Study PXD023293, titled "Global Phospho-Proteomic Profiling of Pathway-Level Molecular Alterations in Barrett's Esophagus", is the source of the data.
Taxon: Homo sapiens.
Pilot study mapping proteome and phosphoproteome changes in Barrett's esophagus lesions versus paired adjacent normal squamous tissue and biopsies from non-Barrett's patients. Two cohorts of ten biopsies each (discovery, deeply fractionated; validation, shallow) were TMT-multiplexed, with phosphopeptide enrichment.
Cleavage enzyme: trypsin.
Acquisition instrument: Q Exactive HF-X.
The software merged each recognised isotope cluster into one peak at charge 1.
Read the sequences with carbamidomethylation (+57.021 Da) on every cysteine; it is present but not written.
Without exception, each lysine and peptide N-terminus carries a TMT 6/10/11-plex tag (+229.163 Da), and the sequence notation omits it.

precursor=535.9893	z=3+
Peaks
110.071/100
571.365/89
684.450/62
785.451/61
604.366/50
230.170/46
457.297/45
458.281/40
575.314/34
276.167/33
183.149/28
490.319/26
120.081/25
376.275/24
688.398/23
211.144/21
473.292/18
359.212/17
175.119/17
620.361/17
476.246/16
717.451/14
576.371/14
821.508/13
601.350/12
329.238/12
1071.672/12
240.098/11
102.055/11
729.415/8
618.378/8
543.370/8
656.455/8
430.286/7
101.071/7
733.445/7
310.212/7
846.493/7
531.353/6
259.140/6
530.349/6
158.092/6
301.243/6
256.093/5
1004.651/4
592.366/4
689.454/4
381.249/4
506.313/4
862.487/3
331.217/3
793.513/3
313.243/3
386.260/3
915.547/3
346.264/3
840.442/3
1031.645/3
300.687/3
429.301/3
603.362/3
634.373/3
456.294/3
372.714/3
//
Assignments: 175.119 [y1], 276.167 [y2], 476.246 [y4], 575.314 [y5], 688.398 [y6], 785.451 [y7], 359.212 [b1], 458.281 [b2], 571.365 [b3], 684.450 [b4], 821.508 [b5], 1031.645 [b7], 158.092 [y1-17], 259.140 [y2-17], 331.217 [a1], 430.286 [a2], 543.370 [a3], 656.455 [a4], 793.513 [a5], 183.149 [int PL-28], 211.144 [int PL], 310.212 [int PLV], 381.249 [int PLVA], 102.055 [imm E], 110.071 [imm H], 230.170 [cleaved tag]
Suggested sequence: EVLLHPLVAETR
Chance of being right: 0.99
Competing matches: n/a
Mods: only the fixed ones | Molecular formula: C70[13C]4H125N18[15N]O20 | Precursor mass error: +0.5 ppm | Share of listed intensity explained: 63% | Bond coverage: 10 of 11 | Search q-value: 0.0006 | Organism: Homo sapiens | Precursor neutral mass: 1604.946 Da